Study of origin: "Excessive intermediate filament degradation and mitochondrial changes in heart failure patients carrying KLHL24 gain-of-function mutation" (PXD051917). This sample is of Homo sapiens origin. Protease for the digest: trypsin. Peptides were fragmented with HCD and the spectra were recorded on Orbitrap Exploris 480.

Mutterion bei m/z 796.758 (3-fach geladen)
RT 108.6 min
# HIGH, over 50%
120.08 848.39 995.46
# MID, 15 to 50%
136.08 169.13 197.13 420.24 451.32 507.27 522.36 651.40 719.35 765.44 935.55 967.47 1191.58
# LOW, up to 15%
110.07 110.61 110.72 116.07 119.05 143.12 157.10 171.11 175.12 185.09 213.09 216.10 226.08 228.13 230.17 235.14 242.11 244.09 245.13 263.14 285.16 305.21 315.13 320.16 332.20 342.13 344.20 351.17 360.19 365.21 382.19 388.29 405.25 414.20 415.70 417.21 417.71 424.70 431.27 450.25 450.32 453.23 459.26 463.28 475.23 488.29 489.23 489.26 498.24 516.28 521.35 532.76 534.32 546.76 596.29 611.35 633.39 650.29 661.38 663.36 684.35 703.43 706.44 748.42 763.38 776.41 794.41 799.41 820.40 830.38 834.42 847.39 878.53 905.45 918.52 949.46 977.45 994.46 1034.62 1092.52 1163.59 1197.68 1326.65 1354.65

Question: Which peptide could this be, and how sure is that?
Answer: [TMTpro]-DSPDEFPVYVGINEAK[TMTpro], probability 0.99

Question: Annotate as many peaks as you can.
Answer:
b6	995.46
b5	848.39
F immonium	120.08
Y immonium	136.08
y1	451.32
y2	522.36
int PV	197.13
int PV-28	169.13
b4	719.35
y4	765.44
y6	935.55
b2	507.27
b8	1191.58
a6	967.47
b1	420.24
y3	651.40
int PVY	360.19
int VY-28	235.14
int GI-28	143.12
whole tag	305.21
int VY	263.14
int NE	244.09
int YVG	320.16
a5	820.40
b6-18	977.45
y4-17	748.42
y7	1034.62
y5	878.53
b7	1092.52
y3-18	633.39
y6-17	918.52
int GI	171.11
a8	1163.59
int PDE	342.13
int PD	213.09
int NE-28	216.10
int NE-18	226.08
y8	1197.68
b9	1354.65
int FPV	344.20
int FP	245.13
int GIN	285.16
b2-18	489.26
int IN	228.13
int SP	185.09
int GINE	414.20
int VG	157.10
int PVYVG	516.28
int PVYV	459.26
int NEA	315.13
b5-18	830.38
a9	1326.65
Probably co-isolated: [TMTpro]-DDDIAALVVDNGSGMC[Carbamidomethyl]K[TMTpro], charge 3, m/z 796.74; its peaks: y2 611.35, b3 650.29, b4 763.38, y4 799.41, b5 834.42, b6 905.45